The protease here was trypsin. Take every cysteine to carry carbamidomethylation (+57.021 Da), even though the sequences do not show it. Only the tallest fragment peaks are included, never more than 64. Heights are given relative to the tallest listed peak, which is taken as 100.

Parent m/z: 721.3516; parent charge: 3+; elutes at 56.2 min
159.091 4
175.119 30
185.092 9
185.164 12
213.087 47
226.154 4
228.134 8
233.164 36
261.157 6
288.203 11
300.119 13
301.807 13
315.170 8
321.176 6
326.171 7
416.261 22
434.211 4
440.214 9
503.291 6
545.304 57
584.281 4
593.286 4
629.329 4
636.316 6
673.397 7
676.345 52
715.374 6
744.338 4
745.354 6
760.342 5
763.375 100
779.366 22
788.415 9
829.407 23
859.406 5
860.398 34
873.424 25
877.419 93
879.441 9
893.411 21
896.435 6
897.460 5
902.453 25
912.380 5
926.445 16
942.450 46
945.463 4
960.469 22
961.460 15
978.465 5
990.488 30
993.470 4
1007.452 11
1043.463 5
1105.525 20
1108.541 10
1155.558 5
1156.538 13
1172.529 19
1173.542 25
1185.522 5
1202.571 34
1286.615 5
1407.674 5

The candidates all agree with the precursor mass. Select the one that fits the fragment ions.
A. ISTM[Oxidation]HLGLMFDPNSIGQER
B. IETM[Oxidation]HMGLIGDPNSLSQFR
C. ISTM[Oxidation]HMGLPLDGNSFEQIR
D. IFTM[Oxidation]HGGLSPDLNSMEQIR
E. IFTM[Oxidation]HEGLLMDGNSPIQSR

Candidate D: IFTM[Oxidation]HGGLSPDLNSMEQIR. Totals of matched b and y ions: 1 for A, 2 for B, 4 for C, 15 for D and 4 for E.

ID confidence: 99%
Explained peaks: 175.119 y1, 185.092 SP internal, 213.087 PD internal, 228.134 LN internal, 233.164 a2, 261.157 b2, 288.203 y2, 300.119 SPD internal, 326.171 PDL internal, 416.261 y3, 440.214 PDLN internal, 545.304 y4, 593.286 y10-NH3²⁺, 636.316 y11-H2O²⁺, 676.345 y5, 745.354 y6-H2O, 760.342 b7, 763.375 y6, 859.406 y7-H2O, 860.398 y7-NH3, 873.424 b8, 877.419 y7, 942.450 b9-H2O, 960.469 b9, 990.488 y8, 1105.525 y9, 1108.541 b11-CH4SO, 1172.529 b11, 1173.542 b11 M+1, 1202.571 y10